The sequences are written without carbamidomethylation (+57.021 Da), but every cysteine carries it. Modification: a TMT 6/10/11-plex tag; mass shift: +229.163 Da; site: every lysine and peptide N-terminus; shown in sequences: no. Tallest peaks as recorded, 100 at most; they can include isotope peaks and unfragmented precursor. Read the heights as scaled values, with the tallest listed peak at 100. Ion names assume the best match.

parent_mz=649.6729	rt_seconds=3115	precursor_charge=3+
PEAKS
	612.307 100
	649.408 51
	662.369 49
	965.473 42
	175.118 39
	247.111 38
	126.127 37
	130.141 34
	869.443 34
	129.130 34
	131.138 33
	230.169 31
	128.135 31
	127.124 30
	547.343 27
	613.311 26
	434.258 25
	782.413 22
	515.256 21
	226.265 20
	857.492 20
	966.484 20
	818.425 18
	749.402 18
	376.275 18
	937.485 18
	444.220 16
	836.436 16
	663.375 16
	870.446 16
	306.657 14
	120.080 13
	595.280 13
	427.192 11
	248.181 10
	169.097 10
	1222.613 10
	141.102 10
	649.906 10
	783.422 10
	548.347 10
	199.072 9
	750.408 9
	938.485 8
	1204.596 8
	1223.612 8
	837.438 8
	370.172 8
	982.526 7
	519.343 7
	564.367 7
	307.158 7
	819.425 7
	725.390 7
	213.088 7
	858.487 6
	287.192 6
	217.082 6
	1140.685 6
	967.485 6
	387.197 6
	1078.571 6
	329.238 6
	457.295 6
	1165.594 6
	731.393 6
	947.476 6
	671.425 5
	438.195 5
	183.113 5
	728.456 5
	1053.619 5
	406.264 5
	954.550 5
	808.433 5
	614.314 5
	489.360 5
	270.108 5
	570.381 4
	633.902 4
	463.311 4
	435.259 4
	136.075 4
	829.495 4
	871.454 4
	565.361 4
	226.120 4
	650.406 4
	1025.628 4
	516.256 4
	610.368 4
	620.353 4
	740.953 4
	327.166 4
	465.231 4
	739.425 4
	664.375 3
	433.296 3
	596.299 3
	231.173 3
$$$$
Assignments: 120.080 immonium F; 126.127 reporter; 127.124 reporter; 128.135 reporter; 129.130 reporter; 130.141 reporter; 131.138 reporter; 141.102 int. PA-28; 169.097 int. PA; 175.118 y1; 199.072 int. SE-18; 213.088 int. PD; 217.082 int. SE; 226.120 int. PAG; 230.169 cleaved tag; 231.173 cleaved tag iso1; 270.108 int. GPD; 287.192 b1; 306.657 y6^2; 307.158 y6^2 iso1; 370.172 y3-17; 387.197 y3; 406.264 a2; 427.192 y4-17; 434.258 b2; 435.259 b2 iso1; 438.195 int. PAGPD; 444.220 y4; 515.256 y5; 516.256 y5 iso1; 519.343 a3; 547.343 b3; 548.347 b3 iso1; 595.280 y6-17; 612.307 y6; 613.311 y6 iso1; 614.314 y6 iso2; 662.369 b4; 663.375 b4 iso1; 664.375 b4 iso2; 725.390 y7; 731.393 b5-18; 749.402 b5; 750.408 b5 iso1; 782.413 y8; 783.422 y8 iso1; 808.433 a6; 818.425 b6-18; 819.425 b6-18 iso1; 836.436 b6; 837.438 b6 iso1; 869.443 y9; 870.446 y9 iso1; 871.454 y9 iso2; 937.485 a7; 938.485 a7 iso1; 965.473 b7; 966.484 b7 iso1; 967.485 b7 iso2; 982.526 y10; 1078.571 b8; 1165.594 b9; 1204.596 b10-18; 1222.613 b10; 1223.612 b10 iso1
Top candidate: GFLN[Deamidated]SSELSGLPAGPDR - 99%
Modifications: deamidation on N4
Explained intensity: 78%
Bond coverage: 15 of 16
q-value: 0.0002
Species: Homo sapiens
Order taken from the database: P15-D16

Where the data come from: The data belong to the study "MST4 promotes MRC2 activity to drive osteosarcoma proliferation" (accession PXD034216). The biological source of the sample is Homo sapiens. Recorded for this sample: strain: SaOS-2; material: osteosarcoma cells; tmt mix: MST4 overexpression and empty vector control, three replicates each. The peptides result from digestion with trypsin. Tandem mass spectra were obtained on Orbitrap Fusion by means of HCD fragmentation.